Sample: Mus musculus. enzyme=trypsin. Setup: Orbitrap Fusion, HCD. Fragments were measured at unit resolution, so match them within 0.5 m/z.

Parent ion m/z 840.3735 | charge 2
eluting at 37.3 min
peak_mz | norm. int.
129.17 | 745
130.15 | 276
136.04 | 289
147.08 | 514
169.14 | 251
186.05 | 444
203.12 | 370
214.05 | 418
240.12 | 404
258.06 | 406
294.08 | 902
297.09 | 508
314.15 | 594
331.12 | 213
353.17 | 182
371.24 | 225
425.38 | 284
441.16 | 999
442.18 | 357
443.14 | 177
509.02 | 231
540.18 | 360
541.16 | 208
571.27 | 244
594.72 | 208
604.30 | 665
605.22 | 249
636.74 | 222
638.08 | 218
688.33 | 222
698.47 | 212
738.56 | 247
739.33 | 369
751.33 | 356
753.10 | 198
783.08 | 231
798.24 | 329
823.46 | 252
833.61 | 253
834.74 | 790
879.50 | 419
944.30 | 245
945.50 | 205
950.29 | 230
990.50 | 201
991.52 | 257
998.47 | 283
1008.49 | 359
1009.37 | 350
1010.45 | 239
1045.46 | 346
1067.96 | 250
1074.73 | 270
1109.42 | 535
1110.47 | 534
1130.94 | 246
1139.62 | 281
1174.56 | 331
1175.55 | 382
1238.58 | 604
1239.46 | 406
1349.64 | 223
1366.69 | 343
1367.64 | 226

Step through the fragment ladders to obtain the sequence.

The uncharged mass of the precursor at m/z 840.3735 (2+) is 1678.732 Da.

The y ladder begins at 19.018 (water plus a proton) and is read from the C-terminus:
y1 147.08: +128.06 = K/Q
y2 294.08: +147.00 = possibly F, or M(+15.99)
y3 441.16: +147.08 = F
y4 604.30: +163.14 = Y
y5 751.33: +147.03 = F
y6 879.50: +128.17 = K/Q
y7 1008.49: +128.99 = E
y8 1109.42: +100.93 = T
y9 1238.58: +129.16 = E
y10 1366.69: +128.11 = K/Q
From the final y ion to the full peptide (MH+): 313.05 = an unread stretch

The b ladder begins at 1.007 (a proton) and is read from the N-terminus:
b2 186.05: +185.04 = a gap that could be A + N, or G + K/Q
b3 314.15: +128.10 = K/Q
b5 571.27: +257.12 = a gap that could be A + W, or E + K/Q, or R + T

The steps fix [185.04](K/Q)(K/Q)ETE(K/Q)FYF[147.00](K/Q), where a mass stands for residues that they leave open.

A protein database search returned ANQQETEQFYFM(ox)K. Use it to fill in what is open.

AN accounts for the 185.04 gap (calc. 185.080).
M(ox) accounts for the 147.00 gap (calc. 147.035).
Calculated mass 1678.730 Da; observed 1678.732 Da.

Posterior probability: 99%
Fragment assignments: 129.17: y1-H2O, 136.04: imm(Y), 147.08: y1, 169.14: b2-NH3, 186.05: b2, 294.08: y2, 297.09: b3-NH3, 314.15: b3, 441.16: y3, 571.27: b5, 604.30: y4, 605.22: y4 13C, 751.33: y5, 879.50: y6, 990.50: y7-H2O, 1008.49: y7, 1109.42: y8, 1238.58: y9, 1349.64: y10-NH3, 1366.69: y10, 1367.64: y10 13C